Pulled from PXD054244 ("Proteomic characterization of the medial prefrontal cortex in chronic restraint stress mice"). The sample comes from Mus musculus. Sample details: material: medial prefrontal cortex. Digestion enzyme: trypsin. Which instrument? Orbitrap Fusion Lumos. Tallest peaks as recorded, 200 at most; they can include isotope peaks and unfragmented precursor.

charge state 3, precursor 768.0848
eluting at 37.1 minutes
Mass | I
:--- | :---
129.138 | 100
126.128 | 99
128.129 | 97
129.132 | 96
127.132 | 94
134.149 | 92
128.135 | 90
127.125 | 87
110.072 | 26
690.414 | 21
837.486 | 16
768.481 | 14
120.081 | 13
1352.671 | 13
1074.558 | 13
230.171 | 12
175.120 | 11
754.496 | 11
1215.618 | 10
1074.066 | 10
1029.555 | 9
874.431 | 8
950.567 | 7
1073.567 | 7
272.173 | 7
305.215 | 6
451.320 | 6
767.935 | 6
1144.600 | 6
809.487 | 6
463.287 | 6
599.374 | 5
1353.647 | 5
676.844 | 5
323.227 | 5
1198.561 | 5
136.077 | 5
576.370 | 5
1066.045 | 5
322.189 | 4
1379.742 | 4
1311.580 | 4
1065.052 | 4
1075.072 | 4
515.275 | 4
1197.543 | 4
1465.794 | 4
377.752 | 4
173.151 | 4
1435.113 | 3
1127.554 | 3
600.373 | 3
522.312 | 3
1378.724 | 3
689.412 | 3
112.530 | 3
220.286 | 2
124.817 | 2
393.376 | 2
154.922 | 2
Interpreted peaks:
175.120	y1 +R
322.189	y2 +F
754.496	y3 +K(+304.21)
377.752	y3++
1029.555	y5 +C(+57.02)D
515.275	y5++
1215.618	y7 +AD
1352.671	y8 +H
676.844	y8++
463.287	b2 +(+304.21)-GT
576.370	b3 +I
690.414	b4 +N
837.486	b5 +F
950.567	b6 +L
1127.554	y6-NH3
809.487	a5
110.072	H immonium
120.081	F immonium
305.215	intact tag
126.128	reporter ion
127.125	reporter ion
127.132	reporter ion
128.129	reporter ion
128.135	reporter ion
129.132	reporter ion
129.138	reporter ion
134.149	reporter ion
Proposed peptide: (+304.21)-GTINFLHADC(+57.02)DK(+304.21)FR, 99%
PTMs: a TMTpro tag on the N-terminus, carbamidomethylation on C10 and a TMTpro tag on K12
Formula: C90[13C]14H162N24[15N]4O28S
Theoretical neutral mass: 2301.2185 Da
Error: +6.1 ppm
Share of listed intensity explained: 84%
Bond coverage: 10 of 13
Protein's organism: Mus musculus
Order taken from the database: G1-T2, A8-D9, C10-D11